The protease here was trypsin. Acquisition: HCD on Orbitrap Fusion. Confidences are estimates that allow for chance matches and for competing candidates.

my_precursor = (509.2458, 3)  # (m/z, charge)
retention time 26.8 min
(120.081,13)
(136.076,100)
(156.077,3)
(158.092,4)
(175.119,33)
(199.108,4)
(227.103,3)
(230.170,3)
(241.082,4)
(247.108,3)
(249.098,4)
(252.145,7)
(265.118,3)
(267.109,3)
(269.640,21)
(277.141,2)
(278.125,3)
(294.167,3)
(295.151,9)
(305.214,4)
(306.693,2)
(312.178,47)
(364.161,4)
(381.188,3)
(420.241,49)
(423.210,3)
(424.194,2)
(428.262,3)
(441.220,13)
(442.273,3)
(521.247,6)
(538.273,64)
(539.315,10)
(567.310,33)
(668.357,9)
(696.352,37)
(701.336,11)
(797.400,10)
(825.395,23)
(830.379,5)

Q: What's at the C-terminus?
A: Arginine, i.e. R.

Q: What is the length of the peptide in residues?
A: 9 residues in total.

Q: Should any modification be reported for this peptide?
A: Reportable modification: yes; a TMTpro tag on the N-terminus.

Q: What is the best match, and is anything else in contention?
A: [+304.2071]-DFEEYPEHR - 0.99

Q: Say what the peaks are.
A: 120.081 is imm F, 136.076 is imm Y, 158.092 is y1-NH3+, 175.119 is y1+, 199.108 is internal PE-CO, 227.103 is internal PE, 249.098 is internal EH-H2O, 267.109 is internal EH, 269.640 is y4++, 294.167 is y2-H2O+, 295.151 is y2-NH3+, 305.214 is tag ion, 312.178 is y2+, 364.161 is internal PEH, 420.241 is b1+, 423.210 is y3-H2O+, 424.194 is y3-NH3+, 441.220 is y3+, 521.247 is y4-NH3+, 538.273 is y4+, 539.315 is a2+, 567.310 is b2+, 668.357 is a3+, 696.352 is b3+, 701.336 is y5+, 797.400 is a4+, 825.395 is b4+, 830.379 is y6+

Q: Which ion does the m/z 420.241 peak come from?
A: m/z 420.241, ion b1+, the first residue (D), charge 1+.

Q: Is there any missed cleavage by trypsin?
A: Count: 0.

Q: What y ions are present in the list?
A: y1, y2, y3, y4, y5 and y6.